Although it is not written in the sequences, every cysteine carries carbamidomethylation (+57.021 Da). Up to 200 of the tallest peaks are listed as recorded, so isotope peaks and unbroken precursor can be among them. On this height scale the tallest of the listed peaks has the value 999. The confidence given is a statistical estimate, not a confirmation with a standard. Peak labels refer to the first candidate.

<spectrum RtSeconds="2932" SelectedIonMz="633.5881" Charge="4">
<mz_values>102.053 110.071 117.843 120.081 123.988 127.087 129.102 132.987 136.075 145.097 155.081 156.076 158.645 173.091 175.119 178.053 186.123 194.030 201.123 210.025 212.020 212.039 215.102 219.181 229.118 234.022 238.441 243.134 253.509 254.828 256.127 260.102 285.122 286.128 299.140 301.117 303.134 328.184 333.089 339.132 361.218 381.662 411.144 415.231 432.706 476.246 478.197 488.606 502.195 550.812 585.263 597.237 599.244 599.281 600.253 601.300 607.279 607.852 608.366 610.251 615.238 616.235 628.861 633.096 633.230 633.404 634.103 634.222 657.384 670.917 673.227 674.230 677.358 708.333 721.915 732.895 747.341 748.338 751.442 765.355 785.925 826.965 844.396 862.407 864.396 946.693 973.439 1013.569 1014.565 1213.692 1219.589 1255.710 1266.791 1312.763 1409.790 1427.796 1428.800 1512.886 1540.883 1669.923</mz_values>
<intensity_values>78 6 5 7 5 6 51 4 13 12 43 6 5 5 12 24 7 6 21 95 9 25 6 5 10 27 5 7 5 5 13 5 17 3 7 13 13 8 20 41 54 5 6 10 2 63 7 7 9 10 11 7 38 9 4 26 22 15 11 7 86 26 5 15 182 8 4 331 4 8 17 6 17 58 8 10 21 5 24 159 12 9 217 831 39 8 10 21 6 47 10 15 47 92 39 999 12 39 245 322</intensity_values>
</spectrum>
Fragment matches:
Imm-E	102.053
Imm-Y	136.075
a2	145.097
b2-H2O	155.081
b2	173.091
y1	175.119
internal-GK	186.123
internal-DL-CO	201.123
internal-VD	215.102
internal-DL	229.118
internal-LE	243.134
internal-PGT	256.127
internal-LVD	328.184
y3	361.218
b5	415.231
y4	476.246
internal-PGTMD	502.195
b11 2+	550.812
y5	607.279
b7	677.358
y6	708.333
y7-H2O	747.341
y7-H2O M+1	748.338
y7	765.355
y8-H2O	844.396
y8	862.407
y9-H2O	973.439
b12	1213.692
b13	1312.763
b14-H2O	1409.790
b14	1427.796
b14 M+1	1428.800
a15	1512.886
b15	1540.883
b16	1669.923
Ranked matches: {"ATGGKYVPRAVLVDLEPGTMDSVR": "firm"}
Molecular formula: C110H183N31O35S | Monoisotopic mass: 2530.3214 Da | Precursor mass error: +0.8 ppm | Bond coverage: 15 of 23 | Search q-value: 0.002 | Source protein: Tubulin beta-4B chain (TUBB4B, P68371) | Residues: 54-77 | Protein's organism: Homo sapiens | Precursor neutral mass: 2530.323 Da

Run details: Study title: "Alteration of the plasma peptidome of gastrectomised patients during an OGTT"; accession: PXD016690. The sample material stems from Homo sapiens. Conditions of this sample: material: blood plasma; extract: acetonitrile precipitation and HLB solid-phase extraction (peptides). Take into account that no protease digestion was applied to these peptides. The spectra were recorded on Q Exactive.